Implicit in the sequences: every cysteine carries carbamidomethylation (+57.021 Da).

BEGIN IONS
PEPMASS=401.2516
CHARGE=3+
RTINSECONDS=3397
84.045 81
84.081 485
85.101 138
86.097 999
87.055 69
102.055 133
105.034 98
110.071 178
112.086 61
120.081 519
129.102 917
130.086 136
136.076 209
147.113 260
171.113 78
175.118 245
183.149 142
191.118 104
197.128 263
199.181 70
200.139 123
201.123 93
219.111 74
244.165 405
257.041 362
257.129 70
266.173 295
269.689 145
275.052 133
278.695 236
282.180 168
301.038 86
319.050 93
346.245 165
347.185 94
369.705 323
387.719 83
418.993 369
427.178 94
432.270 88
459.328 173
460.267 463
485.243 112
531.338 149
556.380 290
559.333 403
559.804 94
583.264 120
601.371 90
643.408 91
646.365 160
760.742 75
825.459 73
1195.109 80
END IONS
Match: GRVFVSPLAKK
Confidence in the match: 98%
Not ruled out: none in contention
Mass error: -1.1 ppm
Explained intensity: 53%
Observed mass: 1200.733 Da
Peak identities: 147.113 -> y1; 346.245 -> y3; 459.328 -> y4; 556.380 -> y5; 278.695 -> y5²⁺; 643.408 -> y6; 460.267 -> b4; 559.333 -> b5; 646.365 -> b6; 129.102 -> y1-H2O; 130.086 -> y1-NH3; 432.270 -> a4; 531.338 -> a5; 601.371 -> precursor²⁺; 282.180 -> internal PLA; 84.081 -> imm K-NH3; 86.097 -> imm L/I; 112.086 -> imm R-NH3; 120.081 -> imm F

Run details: The study's record names Homo sapiens and Mus musculus. The proteins underwent trypsin digestion. Instrument: Q Exactive.